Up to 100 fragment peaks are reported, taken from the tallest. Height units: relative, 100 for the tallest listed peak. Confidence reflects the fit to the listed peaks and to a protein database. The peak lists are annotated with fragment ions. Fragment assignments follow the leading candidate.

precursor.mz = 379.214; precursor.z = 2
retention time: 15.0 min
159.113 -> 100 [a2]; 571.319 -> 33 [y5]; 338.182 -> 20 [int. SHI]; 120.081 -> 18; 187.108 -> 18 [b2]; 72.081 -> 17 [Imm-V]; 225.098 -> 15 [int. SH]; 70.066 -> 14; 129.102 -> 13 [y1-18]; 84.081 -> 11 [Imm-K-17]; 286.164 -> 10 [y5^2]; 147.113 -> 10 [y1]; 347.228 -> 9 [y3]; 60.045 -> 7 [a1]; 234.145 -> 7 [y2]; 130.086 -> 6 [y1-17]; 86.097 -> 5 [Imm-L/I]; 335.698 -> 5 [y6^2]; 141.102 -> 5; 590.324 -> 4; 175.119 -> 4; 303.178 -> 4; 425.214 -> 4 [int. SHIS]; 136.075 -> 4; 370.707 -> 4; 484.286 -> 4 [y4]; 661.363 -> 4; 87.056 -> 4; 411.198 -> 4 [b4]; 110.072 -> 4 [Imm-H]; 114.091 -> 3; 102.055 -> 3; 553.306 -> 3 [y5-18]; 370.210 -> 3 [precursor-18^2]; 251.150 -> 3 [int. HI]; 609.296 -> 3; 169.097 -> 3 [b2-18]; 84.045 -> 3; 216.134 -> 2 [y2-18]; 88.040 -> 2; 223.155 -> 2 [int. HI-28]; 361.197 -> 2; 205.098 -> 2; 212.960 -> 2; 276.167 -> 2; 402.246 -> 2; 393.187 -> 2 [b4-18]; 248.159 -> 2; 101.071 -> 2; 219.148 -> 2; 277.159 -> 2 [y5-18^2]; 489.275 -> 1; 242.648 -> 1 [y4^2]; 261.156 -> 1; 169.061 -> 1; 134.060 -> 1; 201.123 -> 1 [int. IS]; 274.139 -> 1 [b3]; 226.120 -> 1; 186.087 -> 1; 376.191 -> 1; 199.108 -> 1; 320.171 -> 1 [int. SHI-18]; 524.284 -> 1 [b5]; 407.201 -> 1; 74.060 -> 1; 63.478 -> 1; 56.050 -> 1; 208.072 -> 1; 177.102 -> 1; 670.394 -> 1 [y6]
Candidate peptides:
  SVSHISK: confident, 99%
Modified residues: none
Molecular formula: C32H56N10O11
Calculated monoisotopic mass: 756.4130 Da
Bonds covered: 6 of 6
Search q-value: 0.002
Organism: Bos taurus
Measured neutral mass: 756.413 Da
Cleavage: one end was not made by the enzyme
Residues the ladder does not order: none

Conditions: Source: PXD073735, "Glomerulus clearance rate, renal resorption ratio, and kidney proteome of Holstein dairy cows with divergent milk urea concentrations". Sampled organism(s): Bos taurus. Sample details: strain: German Holstein; material: kidney cortex and medulla; medium: total mixed ration, 15% crude protein. Digestion protease: trypsin. Recorded on Q Exactive HF.